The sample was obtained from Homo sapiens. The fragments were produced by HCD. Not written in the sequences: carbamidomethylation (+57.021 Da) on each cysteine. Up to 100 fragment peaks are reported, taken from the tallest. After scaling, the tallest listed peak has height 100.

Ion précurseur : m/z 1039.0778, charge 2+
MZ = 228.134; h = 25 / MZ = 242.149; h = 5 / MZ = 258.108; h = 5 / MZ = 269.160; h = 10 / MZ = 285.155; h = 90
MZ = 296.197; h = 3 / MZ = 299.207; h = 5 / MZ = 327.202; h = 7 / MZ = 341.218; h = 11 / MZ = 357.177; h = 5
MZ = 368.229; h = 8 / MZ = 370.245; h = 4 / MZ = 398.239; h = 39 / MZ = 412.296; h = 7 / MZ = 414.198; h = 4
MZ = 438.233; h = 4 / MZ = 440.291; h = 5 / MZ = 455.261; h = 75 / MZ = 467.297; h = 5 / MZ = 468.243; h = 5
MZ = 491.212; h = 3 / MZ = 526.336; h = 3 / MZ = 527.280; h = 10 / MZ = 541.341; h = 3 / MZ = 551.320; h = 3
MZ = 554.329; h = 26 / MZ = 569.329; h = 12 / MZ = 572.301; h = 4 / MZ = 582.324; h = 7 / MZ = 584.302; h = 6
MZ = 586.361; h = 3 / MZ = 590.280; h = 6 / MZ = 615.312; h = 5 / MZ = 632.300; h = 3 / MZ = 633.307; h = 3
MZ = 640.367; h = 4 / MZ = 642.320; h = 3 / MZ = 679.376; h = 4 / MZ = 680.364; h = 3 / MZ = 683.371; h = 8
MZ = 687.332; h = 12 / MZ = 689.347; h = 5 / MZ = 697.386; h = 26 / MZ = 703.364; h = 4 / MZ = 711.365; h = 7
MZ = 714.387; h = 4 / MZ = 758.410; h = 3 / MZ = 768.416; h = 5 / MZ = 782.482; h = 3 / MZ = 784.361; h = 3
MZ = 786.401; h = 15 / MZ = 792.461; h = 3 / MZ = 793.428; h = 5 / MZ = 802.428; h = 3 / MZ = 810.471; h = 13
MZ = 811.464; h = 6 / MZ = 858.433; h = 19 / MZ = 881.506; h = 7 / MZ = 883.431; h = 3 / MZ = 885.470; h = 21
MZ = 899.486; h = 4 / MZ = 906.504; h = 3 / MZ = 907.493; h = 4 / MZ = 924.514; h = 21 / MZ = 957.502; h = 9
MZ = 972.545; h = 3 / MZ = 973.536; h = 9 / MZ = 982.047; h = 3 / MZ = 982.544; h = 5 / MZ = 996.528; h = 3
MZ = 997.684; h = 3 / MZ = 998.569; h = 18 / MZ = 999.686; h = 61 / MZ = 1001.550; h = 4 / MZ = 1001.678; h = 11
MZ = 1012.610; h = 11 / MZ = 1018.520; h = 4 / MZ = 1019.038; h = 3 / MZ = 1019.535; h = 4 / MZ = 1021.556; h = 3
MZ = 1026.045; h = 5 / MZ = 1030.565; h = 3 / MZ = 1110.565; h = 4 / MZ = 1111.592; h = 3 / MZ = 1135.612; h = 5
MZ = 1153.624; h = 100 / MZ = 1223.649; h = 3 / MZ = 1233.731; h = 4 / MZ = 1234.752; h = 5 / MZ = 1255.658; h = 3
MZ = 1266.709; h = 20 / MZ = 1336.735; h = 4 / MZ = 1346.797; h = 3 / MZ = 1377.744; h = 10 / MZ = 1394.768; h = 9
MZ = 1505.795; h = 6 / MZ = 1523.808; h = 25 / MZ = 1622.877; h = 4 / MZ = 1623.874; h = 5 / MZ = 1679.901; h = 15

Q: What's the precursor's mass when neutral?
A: Evaluating 2 × (m/z − 1.00728) gives 2076.141 Da.

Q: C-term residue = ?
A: H, histidine.

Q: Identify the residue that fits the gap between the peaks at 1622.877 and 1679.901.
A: The peaks are 57.024 apart, matching glycine (G) with residue mass 57.021.

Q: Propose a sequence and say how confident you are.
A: [Carbamyl]-ALGLGVEQLPVVFEDVVLH, probability 90%

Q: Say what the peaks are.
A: 228.134 -> b2, 242.149 -> internal QL, 258.108 -> internal EQ, 269.160 -> y2, 285.155 -> b3, 296.197 -> internal PVV, 327.202 -> internal GLGV, 341.218 -> internal LGLG, 357.177 -> internal VEQ, 368.229 -> y3, 370.245 -> a4, 398.239 -> b4, 414.198 -> internal GVEQ, 455.261 -> b5, 467.297 -> y4, 468.243 -> internal EQLP, 491.212 -> internal VFED, 526.336 -> a6, 554.329 -> b6, 582.324 -> y5, 683.371 -> b7, 687.332 -> internal PVVFED, 711.365 -> y6, 858.433 -> y7, 906.504 -> b9-H2O, 907.493 -> b9-NH3, 924.514 -> b9, 957.502 -> y8, 973.536 -> y18-NH3++, 982.047 -> y18++, 982.544 -> y18++ isotope, 1030.565 -> precursor-NH3++, 1135.612 -> y10-H2O, 1153.624 -> y10, 1266.709 -> y11, 1377.744 -> y12-NH3, 1394.768 -> y12, 1505.795 -> y13-H2O, 1523.808 -> y13, 1622.877 -> y14, 1623.874 -> y14 isotope, 1679.901 -> y15

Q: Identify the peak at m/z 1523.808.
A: mz=1523.808; ion=y13; description=the last 13 residues (EQLPVVFEDVVLH), charge 1+

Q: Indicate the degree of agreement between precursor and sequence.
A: Since the calculated m/z is 1039.0700, the error works out to +7.5 ppm.

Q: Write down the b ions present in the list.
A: b2, b3, b4, b5, b6, b7 and b9.